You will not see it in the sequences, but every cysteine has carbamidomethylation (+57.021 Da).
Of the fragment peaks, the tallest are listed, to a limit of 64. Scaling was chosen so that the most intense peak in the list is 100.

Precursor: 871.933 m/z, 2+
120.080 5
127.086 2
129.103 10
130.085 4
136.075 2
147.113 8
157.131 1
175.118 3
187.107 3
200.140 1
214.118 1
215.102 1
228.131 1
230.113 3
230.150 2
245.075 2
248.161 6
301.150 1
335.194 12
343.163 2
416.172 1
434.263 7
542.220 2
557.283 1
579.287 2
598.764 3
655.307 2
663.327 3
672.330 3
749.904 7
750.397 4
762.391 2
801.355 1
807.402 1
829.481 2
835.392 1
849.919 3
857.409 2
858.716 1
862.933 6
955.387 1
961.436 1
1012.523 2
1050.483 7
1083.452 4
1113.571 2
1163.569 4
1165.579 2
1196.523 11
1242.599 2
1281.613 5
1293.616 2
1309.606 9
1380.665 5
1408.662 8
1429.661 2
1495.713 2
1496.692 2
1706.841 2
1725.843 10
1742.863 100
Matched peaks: y1 at 147.113 | y2 at 248.161 | y3 at 335.194 | y4 at 434.263 | y13^2+ at 749.904 | y14^2+ at 807.402 | b2 at 245.075 | b9 at 1083.452 | b9^2+ at 542.220 | b10 at 1196.523 | b10^2+ at 598.764 | b11 at 1309.606 | b11^2+ at 655.307 | b12 at 1408.662 | b13 at 1495.713 | y1-H2O at 129.103 | y1-NH3 at 130.085 | y2-H2O at 230.150 | a11 at 1281.613 | parent-H2O^2+ at 862.933 | parent at 1742.863 | imm F at 120.080 | imm Y at 136.075
Proposed peptides:
1. EDFAGYRDELIVSTK 99%
Modified residues: none | Cleavages seen: 8 of 14 | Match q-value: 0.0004 | From protein: Aldo/keto reductase (HWQ14_08755, A0A7H8UCX8) | Taxon: Enterobacter cloacae | Stretches of unproven order: F3-E9

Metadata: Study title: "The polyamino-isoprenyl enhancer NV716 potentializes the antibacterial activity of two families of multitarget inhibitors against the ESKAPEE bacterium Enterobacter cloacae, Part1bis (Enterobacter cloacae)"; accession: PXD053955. Sample source (organism): Enterobacter cloacae. Sample conditions: strain: ATCC 23355; material: cell lysate; extract: streptavidin enrichment of click-labelled proteins. Cleavage enzyme: trypsin. Data acquired on Q Exactive Plus. Fragment peaks have been charge-reduced to 1+ wherever their charge could be determined.